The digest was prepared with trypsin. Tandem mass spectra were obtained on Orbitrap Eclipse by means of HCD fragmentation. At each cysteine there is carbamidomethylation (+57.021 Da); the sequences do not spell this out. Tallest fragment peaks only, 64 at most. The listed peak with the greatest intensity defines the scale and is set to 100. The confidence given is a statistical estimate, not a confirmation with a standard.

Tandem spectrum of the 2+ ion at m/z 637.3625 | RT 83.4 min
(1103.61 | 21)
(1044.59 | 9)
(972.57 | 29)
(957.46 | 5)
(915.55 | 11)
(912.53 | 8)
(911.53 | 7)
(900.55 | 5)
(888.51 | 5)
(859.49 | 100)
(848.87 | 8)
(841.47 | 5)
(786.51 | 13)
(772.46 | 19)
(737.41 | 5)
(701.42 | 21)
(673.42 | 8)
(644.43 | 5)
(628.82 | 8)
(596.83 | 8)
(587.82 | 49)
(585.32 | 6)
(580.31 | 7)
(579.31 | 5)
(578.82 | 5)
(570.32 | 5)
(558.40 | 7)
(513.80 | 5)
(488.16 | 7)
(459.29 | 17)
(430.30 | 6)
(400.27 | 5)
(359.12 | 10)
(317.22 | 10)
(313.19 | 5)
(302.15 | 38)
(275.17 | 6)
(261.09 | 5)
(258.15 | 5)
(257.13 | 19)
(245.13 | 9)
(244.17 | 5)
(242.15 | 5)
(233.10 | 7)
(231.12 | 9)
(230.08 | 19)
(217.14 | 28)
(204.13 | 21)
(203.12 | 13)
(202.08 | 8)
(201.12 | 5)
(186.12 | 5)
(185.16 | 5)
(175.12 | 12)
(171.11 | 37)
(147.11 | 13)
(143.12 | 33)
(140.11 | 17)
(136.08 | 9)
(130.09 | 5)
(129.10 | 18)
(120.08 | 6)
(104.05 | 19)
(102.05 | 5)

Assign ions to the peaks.
  147.11 y1
  275.17 y2
  459.29 y3
  701.42 y5
  772.46 y6
  859.49 y7
  972.57 y8
  1103.61 y9
  171.11 b2
  302.15 b3
  129.10 y1-H2O
  130.09 y1-NH3
  258.15 y2-NH3
  570.32 y4-H2O
  841.47 y7-H2O
  143.12 a2
  201.12 int IS
  203.12 int VM-CO
  217.14 int MI-CO
  231.12 int VM
  245.13 int MI
  313.19 int K[Propionyl]Q
  102.05 imm(E)
  104.05 imm(M)

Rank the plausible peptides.
AVMISAIEK[Propionyl]QK
Estimated confidence: very likely
Alternatives: none in contention

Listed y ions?
y1, y2, y3, y5, y6, y7, y8 and y9.

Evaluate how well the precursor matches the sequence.
The mass error is -0.6 ppm, as the calculated m/z is 637.3629.